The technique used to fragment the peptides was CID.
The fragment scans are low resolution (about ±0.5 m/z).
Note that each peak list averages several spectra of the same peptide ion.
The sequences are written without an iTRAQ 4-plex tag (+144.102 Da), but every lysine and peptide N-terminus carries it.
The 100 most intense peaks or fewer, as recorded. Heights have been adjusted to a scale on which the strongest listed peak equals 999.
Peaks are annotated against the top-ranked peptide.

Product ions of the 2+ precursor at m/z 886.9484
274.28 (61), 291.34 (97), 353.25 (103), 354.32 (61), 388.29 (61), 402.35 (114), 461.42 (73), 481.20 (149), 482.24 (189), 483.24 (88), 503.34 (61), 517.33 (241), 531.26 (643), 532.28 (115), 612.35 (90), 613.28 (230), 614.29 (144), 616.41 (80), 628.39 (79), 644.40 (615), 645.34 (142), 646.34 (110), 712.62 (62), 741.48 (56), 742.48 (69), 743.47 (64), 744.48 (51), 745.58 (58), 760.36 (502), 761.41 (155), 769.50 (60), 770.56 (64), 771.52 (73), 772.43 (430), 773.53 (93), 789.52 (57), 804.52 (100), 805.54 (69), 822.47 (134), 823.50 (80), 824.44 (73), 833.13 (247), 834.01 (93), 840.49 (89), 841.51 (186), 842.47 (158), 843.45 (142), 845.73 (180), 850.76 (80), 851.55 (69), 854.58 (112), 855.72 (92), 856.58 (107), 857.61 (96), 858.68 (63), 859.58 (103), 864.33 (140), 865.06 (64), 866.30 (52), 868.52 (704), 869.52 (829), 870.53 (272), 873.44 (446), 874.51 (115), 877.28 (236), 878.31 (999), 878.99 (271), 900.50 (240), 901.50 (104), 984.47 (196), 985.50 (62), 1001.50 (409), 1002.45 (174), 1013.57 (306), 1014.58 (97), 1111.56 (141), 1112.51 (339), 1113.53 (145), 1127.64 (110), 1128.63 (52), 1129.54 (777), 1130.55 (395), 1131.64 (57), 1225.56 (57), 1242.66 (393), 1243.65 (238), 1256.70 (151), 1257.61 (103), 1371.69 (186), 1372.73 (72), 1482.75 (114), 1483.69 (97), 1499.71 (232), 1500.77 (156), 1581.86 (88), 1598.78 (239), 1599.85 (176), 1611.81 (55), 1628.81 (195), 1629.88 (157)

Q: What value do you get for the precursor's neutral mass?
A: In daltons, 1771.882, from (m/z − 1.00728) × 2.

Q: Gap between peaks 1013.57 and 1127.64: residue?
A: Taking the difference yields 114.07, in agreement with asparagine (N), residue mass 114.04.

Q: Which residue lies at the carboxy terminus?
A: Arginine (R)

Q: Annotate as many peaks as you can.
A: 517.33 is y(4); 646.34 is y(5); 760.36 is y(6); 873.44 is y(7); 1001.50 is y(8); 1129.54 is y(9); 1242.66 is y(10); 1371.69 is y(11); 1499.71 is y(12); 274.28 is b(1); 402.35 is b(2); 531.26 is b(3); 644.40 is b(4); 772.43 is b(5); 900.50 is b(6); 1013.57 is b(7); 1127.64 is b(8); 1256.70 is b(9); 1598.78 is b(12); 628.39 is y(5)-H2O; 984.47 is y(8)-NH3; 1111.56 is y(9)-H2O; 1112.51 is y(9)-NH3; 1225.56 is y(10)-NH3; 1482.75 is y(12)-NH3; 741.48 is y(12)-H2O^2+; 503.34 is a(3); 616.41 is a(4); 878.31 is p-H2O^2+; 532.28 is b(3) iso1; 645.34 is b(4) iso1; 761.41 is y(6) iso1; 773.53 is b(5) iso1; 874.51 is y(7) iso1; 901.50 is b(6) iso1; 985.50 is y(8)-NH3 iso1; 1002.45 is y(8) iso1; 1014.58 is b(7) iso1; 1113.53 is y(9)-NH3 iso1; 1128.63 is b(8) iso1; 1130.55 is y(9) iso1; 1243.65 is y(10) iso1; 1257.61 is b(9) iso1; 1372.73 is y(11) iso1; 1500.77 is y(12) iso1; 1599.85 is b(12) iso1

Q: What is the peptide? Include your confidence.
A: EQEIQQLNENLDR
Chance of being right: 99%
Lower-ranked matches: none

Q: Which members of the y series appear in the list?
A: y4, y5, y6, y7, y8, y9, y10, y11 and y12.

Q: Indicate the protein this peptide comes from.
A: MAR-binding filament-like protein 1 (MFP1, Q9LW85), residues 391 to 403.

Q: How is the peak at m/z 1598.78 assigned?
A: Peak at m/z 1598.78, assigned b(12): the first 12 residues (EQEIQQLNENLD), charge 1+.

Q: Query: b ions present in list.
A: b1, b2, b3, b4, b5, b6, b7, b8, b9 and b12.